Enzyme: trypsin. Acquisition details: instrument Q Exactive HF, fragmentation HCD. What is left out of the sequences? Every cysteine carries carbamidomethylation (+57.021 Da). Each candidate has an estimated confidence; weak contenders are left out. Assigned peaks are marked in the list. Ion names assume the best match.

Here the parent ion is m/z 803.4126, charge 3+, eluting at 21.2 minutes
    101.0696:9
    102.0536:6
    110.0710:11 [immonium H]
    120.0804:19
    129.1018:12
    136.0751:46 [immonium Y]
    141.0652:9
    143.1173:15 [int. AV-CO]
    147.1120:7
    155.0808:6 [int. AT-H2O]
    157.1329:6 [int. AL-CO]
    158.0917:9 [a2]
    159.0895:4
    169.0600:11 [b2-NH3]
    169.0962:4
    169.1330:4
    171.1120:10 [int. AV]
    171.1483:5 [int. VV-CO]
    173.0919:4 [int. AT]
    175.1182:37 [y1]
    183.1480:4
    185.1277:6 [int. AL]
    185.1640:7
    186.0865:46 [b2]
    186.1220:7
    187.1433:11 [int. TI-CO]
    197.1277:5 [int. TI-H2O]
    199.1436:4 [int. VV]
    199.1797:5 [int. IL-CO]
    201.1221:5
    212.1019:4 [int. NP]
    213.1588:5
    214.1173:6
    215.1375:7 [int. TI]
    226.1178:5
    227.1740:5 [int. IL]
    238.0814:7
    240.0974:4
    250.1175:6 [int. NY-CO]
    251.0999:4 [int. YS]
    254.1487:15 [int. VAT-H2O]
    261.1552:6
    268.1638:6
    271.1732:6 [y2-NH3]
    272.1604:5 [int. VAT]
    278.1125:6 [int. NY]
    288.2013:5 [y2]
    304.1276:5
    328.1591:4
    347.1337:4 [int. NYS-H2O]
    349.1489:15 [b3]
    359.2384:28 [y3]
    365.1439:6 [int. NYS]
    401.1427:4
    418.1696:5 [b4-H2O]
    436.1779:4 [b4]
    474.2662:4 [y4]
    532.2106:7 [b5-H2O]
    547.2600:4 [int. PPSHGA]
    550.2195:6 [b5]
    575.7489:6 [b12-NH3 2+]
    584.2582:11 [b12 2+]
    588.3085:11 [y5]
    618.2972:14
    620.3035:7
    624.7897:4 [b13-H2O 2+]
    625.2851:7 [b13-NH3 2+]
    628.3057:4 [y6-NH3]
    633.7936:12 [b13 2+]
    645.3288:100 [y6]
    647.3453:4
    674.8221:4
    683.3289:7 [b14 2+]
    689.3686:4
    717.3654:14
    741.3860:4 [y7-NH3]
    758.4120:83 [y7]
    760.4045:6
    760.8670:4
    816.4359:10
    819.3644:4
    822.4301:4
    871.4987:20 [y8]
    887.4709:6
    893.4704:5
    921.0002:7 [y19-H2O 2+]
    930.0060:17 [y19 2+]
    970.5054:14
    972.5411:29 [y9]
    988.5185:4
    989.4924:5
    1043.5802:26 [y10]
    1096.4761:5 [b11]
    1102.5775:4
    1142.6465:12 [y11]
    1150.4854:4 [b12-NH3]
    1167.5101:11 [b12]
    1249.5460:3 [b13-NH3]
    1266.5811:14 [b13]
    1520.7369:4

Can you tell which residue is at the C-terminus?
It is arginine (R).

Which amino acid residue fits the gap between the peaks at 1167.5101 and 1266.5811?
A gap of 99.0710 fits valine (V), residue mass 99.0684.

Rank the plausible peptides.
ANYSNPPSHGAAVVATILGNDALR
Conf.: 0.99

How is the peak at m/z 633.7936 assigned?
Peak at m/z 633.7936, assigned b13 2+: the first 13 residues (ANYSNPPSHGAAV), charge 2+.

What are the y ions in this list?
y1, y2, y3, y4, y5, y6, y7, y8, y9, y10, y11 and y19.

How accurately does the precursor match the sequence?
A theoretical m/z of 803.4154 puts the error at -3.5 ppm.